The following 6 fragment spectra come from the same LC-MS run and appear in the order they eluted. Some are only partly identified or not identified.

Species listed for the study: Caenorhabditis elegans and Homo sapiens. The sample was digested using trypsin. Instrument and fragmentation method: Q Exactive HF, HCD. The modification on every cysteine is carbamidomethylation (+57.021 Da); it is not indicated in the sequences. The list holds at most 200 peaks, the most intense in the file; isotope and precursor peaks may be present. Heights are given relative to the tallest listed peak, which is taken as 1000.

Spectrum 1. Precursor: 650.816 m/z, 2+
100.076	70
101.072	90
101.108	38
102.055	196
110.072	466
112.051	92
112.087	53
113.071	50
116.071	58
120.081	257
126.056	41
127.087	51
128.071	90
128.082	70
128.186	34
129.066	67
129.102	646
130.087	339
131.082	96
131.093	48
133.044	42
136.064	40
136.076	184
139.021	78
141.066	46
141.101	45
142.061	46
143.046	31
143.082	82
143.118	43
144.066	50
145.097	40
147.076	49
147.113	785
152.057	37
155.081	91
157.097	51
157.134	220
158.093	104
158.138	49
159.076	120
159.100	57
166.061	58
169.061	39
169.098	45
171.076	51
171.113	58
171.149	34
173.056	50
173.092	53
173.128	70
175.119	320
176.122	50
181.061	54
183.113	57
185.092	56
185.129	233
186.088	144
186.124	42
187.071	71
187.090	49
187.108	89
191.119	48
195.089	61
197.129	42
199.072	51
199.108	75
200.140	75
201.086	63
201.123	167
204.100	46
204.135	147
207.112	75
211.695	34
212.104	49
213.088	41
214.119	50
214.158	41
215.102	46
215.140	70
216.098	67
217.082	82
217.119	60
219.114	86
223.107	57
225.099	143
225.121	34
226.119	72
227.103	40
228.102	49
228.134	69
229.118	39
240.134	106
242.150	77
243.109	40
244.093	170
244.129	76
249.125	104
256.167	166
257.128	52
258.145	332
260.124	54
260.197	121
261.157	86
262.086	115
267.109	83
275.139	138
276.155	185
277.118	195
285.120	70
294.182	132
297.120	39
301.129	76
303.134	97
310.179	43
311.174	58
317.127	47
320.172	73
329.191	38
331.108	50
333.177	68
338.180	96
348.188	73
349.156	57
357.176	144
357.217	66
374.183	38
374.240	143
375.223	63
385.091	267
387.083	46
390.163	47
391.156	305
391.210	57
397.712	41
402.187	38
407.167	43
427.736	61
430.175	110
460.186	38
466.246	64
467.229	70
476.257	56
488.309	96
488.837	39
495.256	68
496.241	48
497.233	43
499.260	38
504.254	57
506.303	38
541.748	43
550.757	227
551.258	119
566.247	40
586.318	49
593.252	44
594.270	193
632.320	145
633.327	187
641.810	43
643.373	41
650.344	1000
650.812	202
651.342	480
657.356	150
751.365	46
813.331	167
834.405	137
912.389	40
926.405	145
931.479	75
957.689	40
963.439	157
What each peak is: y(1) = 147.113 | y(2) = 276.155 | y(3) = 375.223 | y(4) = 488.309 | y(7) = 834.405 | y(8) = 963.439 | y(9)^2 = 550.757 | y(10)^2 = 594.270 | b(2) = 201.123 | b(3) = 338.180 | b(4) = 467.229 | b(7) = 813.331 | b(7)^2 = 407.167 | b(8) = 926.405 | y(1)-H2O = 129.102 | y(1)-NH3 = 130.087 | y(2)-H2O = 258.145 | y(3)-H2O = 357.217 | y(9)-H2O^2 = 541.748 | b(2)-H2O = 183.113 | b(3)-H2O = 320.172 | a(2) = 173.128 | p-H2O^2 = 641.810 | p^2 = 650.812 | int(CADL) = 460.186 | K immonium = 101.108 | E immonium = 102.055 | H immonium = 110.072 | C(cam) immonium = 133.044 | y(9)^2 M+1 = 551.258
ID: ISHECADLVEK, probability 0.99

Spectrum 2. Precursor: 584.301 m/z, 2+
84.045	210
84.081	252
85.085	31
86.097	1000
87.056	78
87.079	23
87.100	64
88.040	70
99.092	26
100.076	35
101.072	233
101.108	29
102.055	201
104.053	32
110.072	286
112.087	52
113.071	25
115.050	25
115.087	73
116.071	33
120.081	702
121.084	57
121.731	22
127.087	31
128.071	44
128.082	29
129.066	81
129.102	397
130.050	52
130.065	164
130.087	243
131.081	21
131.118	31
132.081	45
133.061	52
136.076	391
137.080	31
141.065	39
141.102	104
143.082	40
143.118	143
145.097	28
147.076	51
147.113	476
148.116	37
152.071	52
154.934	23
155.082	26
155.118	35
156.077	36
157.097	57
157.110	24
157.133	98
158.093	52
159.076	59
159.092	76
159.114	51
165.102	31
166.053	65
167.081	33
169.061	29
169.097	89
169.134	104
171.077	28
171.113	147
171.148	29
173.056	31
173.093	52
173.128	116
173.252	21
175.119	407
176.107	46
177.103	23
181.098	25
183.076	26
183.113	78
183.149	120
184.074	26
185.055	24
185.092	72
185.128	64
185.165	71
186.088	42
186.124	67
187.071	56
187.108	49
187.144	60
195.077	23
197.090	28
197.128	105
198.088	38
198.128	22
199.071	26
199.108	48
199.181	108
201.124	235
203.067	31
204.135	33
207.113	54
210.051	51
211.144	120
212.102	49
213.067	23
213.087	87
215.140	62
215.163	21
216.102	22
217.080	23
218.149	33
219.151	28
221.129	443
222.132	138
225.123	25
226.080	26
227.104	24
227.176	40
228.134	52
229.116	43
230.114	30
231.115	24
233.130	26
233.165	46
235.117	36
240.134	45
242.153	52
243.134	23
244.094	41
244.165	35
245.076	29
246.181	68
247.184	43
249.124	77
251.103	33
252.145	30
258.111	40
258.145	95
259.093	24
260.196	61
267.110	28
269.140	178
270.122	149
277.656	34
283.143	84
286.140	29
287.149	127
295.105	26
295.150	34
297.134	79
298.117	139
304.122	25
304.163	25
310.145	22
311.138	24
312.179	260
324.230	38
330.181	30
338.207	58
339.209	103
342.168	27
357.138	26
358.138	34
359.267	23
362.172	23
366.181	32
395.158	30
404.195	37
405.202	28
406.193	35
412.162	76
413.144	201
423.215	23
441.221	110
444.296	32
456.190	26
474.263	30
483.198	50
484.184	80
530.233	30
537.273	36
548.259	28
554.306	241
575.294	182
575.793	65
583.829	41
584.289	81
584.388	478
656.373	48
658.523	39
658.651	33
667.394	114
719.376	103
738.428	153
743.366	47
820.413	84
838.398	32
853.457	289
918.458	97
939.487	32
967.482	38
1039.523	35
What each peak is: y(1) = 175.119 | y(2) = 312.179 | y(3) = 441.221 | y(4) = 554.306 | y(4)^2 = 277.656 | y(5) = 667.394 | y(6) = 738.428 | y(7) = 853.457 | y(8) = 1039.523 | y(1)-H2O = 157.110 | y(1)-NH3 = 158.093 | y(2)-NH3 = 295.150 | y(3)-H2O = 423.215 | y(4)-NH3 = 537.273 | y(4)-NH3^2 = 269.140 | b(2)-H2O = 297.134 | b(2)-NH3 = 298.117 | b(3)-H2O = 412.162 | b(3)-NH3 = 413.144 | b(4)-H2O = 483.198 | b(4)-NH3 = 484.184 | a(1) = 101.072 | a(2) = 287.149 | p-H2O^2 = 575.294 | E-H2O immonium = 84.045 | L/I immonium = 86.097 | D immonium = 88.040 | E immonium = 102.055 | H immonium = 110.072 | R-NH3 immonium = 112.087 | W immonium = 159.092 | L/I immonium M+1 = 87.100 | p-H2O^2 M+1 = 575.793
ID: QWDALLEHR, probability 0.99

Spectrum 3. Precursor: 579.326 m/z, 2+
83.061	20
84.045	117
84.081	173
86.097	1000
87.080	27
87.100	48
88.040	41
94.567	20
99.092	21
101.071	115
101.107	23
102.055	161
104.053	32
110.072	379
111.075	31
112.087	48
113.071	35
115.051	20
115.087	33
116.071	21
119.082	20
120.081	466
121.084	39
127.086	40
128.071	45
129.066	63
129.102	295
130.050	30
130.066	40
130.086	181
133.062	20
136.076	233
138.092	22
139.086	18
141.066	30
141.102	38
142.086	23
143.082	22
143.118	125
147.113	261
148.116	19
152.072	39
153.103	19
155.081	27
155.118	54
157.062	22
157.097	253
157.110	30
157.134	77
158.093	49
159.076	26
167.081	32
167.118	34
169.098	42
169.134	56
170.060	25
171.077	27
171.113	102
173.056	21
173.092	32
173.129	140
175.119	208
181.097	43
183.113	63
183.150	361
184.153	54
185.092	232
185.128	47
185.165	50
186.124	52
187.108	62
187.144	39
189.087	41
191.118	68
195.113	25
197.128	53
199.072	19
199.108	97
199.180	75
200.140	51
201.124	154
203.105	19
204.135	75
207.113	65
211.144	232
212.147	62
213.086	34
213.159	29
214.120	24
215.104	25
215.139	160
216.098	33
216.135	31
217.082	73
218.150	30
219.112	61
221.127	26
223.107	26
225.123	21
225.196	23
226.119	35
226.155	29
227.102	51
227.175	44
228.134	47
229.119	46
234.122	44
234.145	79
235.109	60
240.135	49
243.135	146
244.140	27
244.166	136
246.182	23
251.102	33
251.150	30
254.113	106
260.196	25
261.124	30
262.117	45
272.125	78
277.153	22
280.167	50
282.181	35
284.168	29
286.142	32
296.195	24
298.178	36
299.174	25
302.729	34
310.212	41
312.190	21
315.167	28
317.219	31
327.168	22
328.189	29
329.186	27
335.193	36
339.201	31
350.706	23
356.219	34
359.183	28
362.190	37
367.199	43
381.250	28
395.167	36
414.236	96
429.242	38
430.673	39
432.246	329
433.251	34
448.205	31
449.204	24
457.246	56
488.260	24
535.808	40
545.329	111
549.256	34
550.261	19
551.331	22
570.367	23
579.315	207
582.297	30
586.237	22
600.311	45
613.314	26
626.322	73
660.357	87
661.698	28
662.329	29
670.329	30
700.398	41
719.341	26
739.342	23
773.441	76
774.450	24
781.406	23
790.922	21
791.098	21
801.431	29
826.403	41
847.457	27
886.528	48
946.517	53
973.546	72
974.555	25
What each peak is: y(1) = 147.113 | y(2) = 234.145 | y(3) = 335.193 | y(4) = 432.246 | y(5) = 545.329 | y(6) = 660.357 | y(7) = 773.441 | y(8) = 886.528 | y(10)^2 = 535.808 | b(2) = 185.092 | b(3) = 272.125 | b(6) = 613.314 | y(1)-H2O = 129.102 | y(1)-NH3 = 130.086 | y(2)-H2O = 216.135 | y(4)-H2O = 414.236 | b(2)-H2O = 167.081 | b(3)-H2O = 254.113 | b(4)-H2O = 367.199 | a(2) = 157.097 | int(PSL-H2O) = 280.167 | int(PTS) = 286.142 | int(PSL) = 298.178 | int(IPT) = 312.190 | K-NH3 immonium = 84.081 | L/I immonium = 86.097 | D immonium = 88.040 | K immonium = 101.107 | L/I immonium M+1 = 87.100 | y(1) M+1 = 148.116 | y(4) M+1 = 433.251 | y(7) M+1 = 774.450
ID: SPSLLDIPTSK, probability 0.99

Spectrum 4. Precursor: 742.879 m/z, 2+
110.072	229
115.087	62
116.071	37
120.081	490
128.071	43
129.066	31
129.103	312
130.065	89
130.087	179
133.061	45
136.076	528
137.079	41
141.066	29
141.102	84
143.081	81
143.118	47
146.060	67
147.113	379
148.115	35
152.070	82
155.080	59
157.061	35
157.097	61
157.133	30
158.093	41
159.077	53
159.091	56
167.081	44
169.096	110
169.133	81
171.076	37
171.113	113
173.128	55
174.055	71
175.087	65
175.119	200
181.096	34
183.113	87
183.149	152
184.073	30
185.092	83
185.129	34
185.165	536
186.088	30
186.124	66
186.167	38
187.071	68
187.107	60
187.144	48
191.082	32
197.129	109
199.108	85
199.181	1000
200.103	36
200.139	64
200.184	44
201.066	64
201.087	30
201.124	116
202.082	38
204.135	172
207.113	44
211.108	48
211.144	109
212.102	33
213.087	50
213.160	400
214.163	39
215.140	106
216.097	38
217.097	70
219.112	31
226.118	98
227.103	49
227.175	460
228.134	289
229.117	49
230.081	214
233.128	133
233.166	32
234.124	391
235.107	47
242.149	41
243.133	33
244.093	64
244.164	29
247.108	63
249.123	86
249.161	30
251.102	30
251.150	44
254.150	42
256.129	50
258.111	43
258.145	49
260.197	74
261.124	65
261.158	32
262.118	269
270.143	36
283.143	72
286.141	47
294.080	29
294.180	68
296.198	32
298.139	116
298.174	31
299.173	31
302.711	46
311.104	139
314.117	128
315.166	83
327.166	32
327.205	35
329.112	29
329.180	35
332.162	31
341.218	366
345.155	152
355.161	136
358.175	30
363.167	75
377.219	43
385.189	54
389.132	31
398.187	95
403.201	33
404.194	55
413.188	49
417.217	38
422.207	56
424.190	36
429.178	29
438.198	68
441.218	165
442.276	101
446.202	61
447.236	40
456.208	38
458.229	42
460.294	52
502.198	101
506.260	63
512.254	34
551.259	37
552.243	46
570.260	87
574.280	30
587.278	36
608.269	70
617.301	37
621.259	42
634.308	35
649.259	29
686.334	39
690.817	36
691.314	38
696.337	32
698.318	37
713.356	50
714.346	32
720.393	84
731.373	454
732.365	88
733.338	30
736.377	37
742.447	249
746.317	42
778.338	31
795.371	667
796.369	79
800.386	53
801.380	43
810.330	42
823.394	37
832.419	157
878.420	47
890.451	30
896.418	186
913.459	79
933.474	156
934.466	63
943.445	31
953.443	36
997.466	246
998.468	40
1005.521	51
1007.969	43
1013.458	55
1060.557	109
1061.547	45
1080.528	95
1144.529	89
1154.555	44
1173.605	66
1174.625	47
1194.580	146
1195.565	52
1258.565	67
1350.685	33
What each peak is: y(1) = 147.113 | y(2) = 294.180 | y(3) = 441.218 | y(4) = 570.260 | y(5) = 698.318 | y(6) = 795.371 | y(6)^2 = 398.187 | y(7) = 896.418 | y(8) = 997.466 | y(9) = 1144.529 | y(11)^2 = 686.334 | b(2) = 227.175 | b(3) = 341.218 | y(1)-H2O = 129.103 | y(1)-NH3 = 130.087 | y(3)-CH4SO = 377.219 | y(3)-NH3 = 424.190 | y(4)-CH4SO = 506.260 | y(4)-H2O = 552.243 | y(6)-CH4SO = 731.373 | y(6)-NH3 = 778.338 | y(7)-CH4SO = 832.419 | y(9)-CH4SO = 1080.528 | y(10)-CH4SO = 1194.580 | a(2) = 199.181 | int(TPQ) = 327.166 | int(NFT-H2O) = 345.155 | int(PQE) = 355.161 | int(NFT) = 363.167 | int(TPQE) = 456.208 | int(PQEM[Oxidation]) = 502.198 | F immonium = 120.081 | y(1) M+1 = 148.115 | a(2) M+1 = 200.184 | y(6) M+1 = 796.369 | y(8) M+1 = 998.468
ID: LINFTTPQEM[Oxidation]FK, probability 0.99

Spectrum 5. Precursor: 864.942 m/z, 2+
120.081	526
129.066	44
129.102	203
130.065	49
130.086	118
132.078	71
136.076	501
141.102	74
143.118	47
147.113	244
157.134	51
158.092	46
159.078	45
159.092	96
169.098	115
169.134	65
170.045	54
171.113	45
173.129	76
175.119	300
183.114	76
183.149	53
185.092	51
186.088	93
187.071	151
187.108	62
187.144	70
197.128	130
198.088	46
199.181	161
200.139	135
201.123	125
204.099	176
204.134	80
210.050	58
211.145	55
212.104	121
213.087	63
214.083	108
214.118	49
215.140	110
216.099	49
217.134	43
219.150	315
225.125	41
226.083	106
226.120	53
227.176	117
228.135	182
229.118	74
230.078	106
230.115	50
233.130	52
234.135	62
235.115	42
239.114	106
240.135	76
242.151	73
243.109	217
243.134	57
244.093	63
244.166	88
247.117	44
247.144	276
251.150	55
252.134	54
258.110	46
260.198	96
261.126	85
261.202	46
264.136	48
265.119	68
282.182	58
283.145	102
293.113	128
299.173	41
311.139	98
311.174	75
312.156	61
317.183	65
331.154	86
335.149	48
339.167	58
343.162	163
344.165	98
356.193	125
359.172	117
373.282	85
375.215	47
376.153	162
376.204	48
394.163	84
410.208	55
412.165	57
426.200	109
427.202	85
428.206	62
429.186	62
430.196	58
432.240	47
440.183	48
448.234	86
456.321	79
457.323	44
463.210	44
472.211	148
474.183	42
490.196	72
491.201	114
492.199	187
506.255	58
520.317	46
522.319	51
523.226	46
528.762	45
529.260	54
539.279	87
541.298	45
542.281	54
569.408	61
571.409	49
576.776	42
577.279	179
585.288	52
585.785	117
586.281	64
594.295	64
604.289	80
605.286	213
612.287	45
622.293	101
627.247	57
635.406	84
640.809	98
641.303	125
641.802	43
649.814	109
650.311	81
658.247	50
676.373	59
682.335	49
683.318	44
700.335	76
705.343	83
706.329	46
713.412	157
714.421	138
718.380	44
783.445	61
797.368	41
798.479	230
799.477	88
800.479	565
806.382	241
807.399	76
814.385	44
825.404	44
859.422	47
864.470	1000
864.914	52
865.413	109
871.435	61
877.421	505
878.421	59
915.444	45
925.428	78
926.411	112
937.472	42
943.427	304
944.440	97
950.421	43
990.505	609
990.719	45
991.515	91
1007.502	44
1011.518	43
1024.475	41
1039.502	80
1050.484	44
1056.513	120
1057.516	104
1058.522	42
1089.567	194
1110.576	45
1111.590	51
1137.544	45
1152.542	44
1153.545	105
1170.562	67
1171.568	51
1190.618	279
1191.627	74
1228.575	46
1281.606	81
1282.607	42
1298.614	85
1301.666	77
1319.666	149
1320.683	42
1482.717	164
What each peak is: y(1) = 175.119 | y(2) = 335.149 | y(3) = 448.234 | y(4) = 577.279 | y(5) = 705.343 | y(6) = 806.382 | y(7) = 877.421 | y(8) = 990.505 | y(9) = 1089.567 | y(10) = 1190.618 | y(11) = 1319.666 | y(12) = 1482.717 | b(2) = 247.144 | b(3) = 410.208 | y(1)-NH3 = 158.092 | y(11)-H2O = 1301.666 | b(5)-H2O = 622.293 | a(2) = 219.150 | int(YET-H2O) = 376.153 | int(YET) = 394.163 | int(ATQE) = 430.196 | int(FYE) = 440.183 | F immonium = 120.081 | Y immonium = 136.076 | y(7) M+1 = 878.421 | y(8) M+1 = 991.515 | y(10) M+1 = 1191.627
ID: VFYETVLATQELCR, probability 0.90

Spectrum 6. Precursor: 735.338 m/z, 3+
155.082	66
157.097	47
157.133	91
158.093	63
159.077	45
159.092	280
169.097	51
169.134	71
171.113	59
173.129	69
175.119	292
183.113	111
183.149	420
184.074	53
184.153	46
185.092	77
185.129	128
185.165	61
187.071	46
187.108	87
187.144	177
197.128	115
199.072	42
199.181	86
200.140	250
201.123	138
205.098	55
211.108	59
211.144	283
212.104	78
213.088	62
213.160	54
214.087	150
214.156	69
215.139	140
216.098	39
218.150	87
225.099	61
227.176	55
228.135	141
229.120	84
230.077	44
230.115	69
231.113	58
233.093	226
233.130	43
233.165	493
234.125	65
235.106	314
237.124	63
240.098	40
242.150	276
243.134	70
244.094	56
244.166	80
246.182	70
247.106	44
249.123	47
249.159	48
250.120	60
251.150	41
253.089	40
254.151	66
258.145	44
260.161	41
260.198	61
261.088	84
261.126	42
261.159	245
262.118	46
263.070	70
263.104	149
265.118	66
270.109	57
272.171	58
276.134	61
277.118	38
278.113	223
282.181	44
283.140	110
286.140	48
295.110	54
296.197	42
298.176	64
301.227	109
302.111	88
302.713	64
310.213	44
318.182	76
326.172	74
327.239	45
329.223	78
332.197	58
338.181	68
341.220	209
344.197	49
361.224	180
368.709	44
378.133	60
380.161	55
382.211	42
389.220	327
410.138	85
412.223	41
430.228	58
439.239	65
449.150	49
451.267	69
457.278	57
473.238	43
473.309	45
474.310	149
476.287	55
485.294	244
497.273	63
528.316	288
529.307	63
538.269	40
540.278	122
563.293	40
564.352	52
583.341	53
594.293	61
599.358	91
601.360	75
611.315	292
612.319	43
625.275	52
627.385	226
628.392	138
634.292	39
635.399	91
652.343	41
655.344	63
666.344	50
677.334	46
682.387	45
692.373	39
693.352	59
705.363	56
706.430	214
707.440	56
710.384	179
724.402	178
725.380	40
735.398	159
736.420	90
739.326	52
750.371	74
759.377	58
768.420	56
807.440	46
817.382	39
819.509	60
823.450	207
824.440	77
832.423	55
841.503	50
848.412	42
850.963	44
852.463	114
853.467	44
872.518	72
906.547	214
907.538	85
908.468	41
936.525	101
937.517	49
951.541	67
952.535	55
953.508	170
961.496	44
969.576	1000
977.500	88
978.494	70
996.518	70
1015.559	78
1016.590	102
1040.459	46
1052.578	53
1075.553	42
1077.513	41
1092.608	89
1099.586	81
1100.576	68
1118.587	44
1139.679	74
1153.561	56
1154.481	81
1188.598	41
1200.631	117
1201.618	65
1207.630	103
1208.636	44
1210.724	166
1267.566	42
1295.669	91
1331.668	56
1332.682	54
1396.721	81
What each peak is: y(2) = 246.182 | y(5) = 528.316 | y(6) = 599.358 | y(7)^2 = 368.709 | y(8) = 823.450 | y(8)^2 = 412.223 | y(9) = 936.525 | y(10) = 1099.586 | y(11) = 1200.631 | y(12) = 1331.668 | y(12)^2 = 666.344 | y(13)^2 = 759.377 | b(2) = 278.113 | y(13)-H2O^2 = 750.371 | b(2)-NH3 = 261.088 | a(2) = 250.120 | W immonium = 159.092 | y(12) M+1 = 1332.682
ID: YNFM[Oxidation]DWMTYLSHAPNAVK, probability 0.45 / YNFMDWM[Oxidation]TYLSHAPNAVK, probability 0.40
The peaks do not settle the modification site.